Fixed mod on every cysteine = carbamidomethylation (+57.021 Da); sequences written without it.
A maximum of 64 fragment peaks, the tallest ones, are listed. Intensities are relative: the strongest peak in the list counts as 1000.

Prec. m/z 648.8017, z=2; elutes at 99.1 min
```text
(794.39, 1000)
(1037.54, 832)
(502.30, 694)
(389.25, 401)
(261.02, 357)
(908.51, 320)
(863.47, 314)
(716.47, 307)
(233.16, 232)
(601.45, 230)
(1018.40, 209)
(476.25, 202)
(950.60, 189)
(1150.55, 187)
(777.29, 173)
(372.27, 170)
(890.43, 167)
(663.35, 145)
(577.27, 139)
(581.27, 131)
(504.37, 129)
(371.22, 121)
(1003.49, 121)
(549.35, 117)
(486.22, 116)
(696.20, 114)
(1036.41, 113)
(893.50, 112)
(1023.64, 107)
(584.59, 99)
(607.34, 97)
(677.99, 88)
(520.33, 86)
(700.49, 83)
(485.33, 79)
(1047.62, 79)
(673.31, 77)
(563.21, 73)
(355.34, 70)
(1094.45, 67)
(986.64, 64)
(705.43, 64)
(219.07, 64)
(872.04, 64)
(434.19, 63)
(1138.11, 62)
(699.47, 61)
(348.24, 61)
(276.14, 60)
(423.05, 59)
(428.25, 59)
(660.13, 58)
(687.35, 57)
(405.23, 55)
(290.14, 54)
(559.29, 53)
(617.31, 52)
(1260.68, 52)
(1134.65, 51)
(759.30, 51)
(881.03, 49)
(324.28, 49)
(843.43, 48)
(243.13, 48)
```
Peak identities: y2+ 261.02 | y3+ 389.25 | y4+ 502.30 | y5+ 601.45 | y6+ 716.47 | y7+ 863.47 | y8+ 1023.64 | b4+ 434.19 | b5+ 581.27 | b6+ 696.20 | b8+ 908.51 | b9+ 1036.41 | b10+ 1150.55 | y2-H2O+ 243.13 | y3-H2O+ 371.22 | y3-NH3+ 372.27 | y4-NH3+ 485.33 | y6-NH3+ 699.47 | b5-H2O+ 563.21 | b7-H2O+ 777.29 | b8-H2O+ 890.43 | b9-H2O+ 1018.40
Leading candidate: GTDCFDVLQNK
Confidence: firm, 99%
Explained intensity: 46%
Bond coverage: 8 of 10
Precursor neutral mass: 1295.589 Da
Residues the ladder does not order: G1-D3

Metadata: Species of origin: Leishmania donovani. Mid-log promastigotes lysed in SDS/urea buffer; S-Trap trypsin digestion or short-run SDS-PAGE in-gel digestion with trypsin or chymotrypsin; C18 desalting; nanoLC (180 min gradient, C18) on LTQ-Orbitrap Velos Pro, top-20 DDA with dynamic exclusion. Recorded for this sample: strain: HU3; material: promastigote cells; time: mid-logarithmic growth phase; medium: RPMI with 10% fetal bovine serum and hemin. Protein digestion was performed with trypsin. Recorded on LTQ Orbitrap Velos. Fragment masses are of low resolution, good to about 0.5 m/z.